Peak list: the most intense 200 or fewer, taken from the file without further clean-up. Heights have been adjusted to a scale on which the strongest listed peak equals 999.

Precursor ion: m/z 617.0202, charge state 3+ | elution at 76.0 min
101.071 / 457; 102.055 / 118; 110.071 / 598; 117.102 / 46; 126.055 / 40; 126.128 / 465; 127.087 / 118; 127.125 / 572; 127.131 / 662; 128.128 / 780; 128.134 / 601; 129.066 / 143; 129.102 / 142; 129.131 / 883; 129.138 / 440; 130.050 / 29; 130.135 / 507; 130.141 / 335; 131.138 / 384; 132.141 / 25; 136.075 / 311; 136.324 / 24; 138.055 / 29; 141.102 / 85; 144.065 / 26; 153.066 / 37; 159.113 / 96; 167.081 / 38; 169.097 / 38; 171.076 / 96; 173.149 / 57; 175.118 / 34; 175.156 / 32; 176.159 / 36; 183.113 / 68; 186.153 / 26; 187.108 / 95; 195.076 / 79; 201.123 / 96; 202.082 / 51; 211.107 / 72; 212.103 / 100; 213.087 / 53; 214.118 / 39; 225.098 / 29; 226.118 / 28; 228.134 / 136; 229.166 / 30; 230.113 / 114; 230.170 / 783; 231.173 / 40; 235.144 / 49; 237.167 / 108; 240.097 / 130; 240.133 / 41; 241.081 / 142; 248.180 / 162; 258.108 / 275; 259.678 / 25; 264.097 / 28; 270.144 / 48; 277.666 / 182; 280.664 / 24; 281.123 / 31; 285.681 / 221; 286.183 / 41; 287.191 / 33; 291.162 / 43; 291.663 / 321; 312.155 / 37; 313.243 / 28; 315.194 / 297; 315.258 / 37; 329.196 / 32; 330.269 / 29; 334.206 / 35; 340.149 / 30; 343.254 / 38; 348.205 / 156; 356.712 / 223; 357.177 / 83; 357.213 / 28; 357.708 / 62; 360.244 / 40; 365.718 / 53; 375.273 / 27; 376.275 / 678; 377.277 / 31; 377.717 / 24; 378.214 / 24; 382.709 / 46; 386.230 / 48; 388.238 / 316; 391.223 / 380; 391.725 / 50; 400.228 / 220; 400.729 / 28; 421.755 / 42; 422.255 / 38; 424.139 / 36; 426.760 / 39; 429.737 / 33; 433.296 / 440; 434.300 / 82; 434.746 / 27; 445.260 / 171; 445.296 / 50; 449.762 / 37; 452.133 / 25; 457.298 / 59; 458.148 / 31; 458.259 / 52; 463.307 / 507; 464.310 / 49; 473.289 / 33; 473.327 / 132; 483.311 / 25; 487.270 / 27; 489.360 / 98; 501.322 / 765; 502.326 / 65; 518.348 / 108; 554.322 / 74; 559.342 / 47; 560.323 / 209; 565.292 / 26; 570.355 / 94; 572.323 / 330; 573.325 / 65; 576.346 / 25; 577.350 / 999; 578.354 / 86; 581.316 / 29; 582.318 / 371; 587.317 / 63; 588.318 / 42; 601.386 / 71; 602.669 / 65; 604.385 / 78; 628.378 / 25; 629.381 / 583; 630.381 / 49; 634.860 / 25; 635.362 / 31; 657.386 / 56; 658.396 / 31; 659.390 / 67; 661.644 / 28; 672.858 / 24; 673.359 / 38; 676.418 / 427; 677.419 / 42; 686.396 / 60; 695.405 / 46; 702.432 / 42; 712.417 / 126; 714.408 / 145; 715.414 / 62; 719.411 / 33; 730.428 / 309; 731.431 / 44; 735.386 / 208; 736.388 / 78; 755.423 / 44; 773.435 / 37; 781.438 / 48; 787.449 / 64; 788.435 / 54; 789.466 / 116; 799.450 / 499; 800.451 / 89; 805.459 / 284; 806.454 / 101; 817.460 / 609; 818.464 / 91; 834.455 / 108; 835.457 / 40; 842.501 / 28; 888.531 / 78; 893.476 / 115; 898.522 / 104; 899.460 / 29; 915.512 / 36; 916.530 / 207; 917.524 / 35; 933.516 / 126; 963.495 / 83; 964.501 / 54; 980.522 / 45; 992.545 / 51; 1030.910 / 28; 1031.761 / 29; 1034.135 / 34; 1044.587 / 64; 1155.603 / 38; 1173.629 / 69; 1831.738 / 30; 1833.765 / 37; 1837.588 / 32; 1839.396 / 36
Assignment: (tmt)-GTIQTSVQEVNSK(tmt) [firm, 99%]
PTMs: a TMT 6/10/11-plex tag on the N-terminus and a TMT 6/10/11-plex tag on K13
Elemental formula: C73[13C]8H139N19[15N]2O27
Calculated monoisotopic mass: 1848.0358 Da
Error: +1.6 ppm
Intensity explained: 61%
Bonds covered: 12 of 12
Protein match: Basigin (Bsg, P18572)
Residues: 140-152
Species: Mus musculus
Measured neutral mass: 1848.039 Da
Termini: one end was not made by the enzyme
Ions assigned: 577.35 y3 | 129.13 tag reporter | 230.17 tag ion | 128.13 tag reporter | 501.32 b3 | 376.28 y1 | 127.13 tag reporter | 817.46 b6 | 128.13 tag reporter | 629.38 b4 | 127.13 tag reporter | 463.31 y2 | 130.14 tag reporter | 799.45 b6-H2O | 126.13 tag reporter | 101.07 Q immonium | 129.14 tag reporter | 676.42 y4 | 131.14 tag reporter | 130.14 tag reporter | 388.24 b2 | 730.43 b5 | 805.46 y5 | 258.11 QE internal | 916.53 b7 | 228.13 VQ internal | 473.33 a3 | 240.10 QE-H2O internal | 933.52 y6 | 712.42 b5-H2O | 102.06 E immonium | 789.47 a6 | 230.11 QT internal | 898.52 b7-H2O | 212.10 QT-H2O internal | 159.11 SV-CO internal | 187.11 SV internal | 818.46 b6 13C | 800.45 b6-H2O 13C | 578.35 y3 13C | 357.18 VQE internal | 888.53 a7 | 601.39 a4 | 1173.63 b9 | 659.39 y4-NH3 | 502.33 b3 13C | 787.45 y5-H2O | 1044.59 b8 | 788.44 y5-NH3 | 458.26 y6-H2O^2 | 202.08 NS internal | 445.30 y2-H2O | 630.38 b4 13C | 464.31 y2 13C | 559.34 y3-H2O | 731.43 b5 13C | 677.42 y4 13C | 702.43 a5 | 231.17 tag ion 13C | 360.24 a2 | 214.12 VN internal | 169.10 SV-H2O internal | 915.51 y6-H2O | 287.19 b1 | 377.28 y1 13C | 132.14 tag reporter 13C | 483.31 b3-H2O | 280.66 y3-NH3^2

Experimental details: Sample from Mus musculus. The proteins underwent trypsin digestion. Spectra were acquired by HCD fragmentation; the instrument was Q Exactive.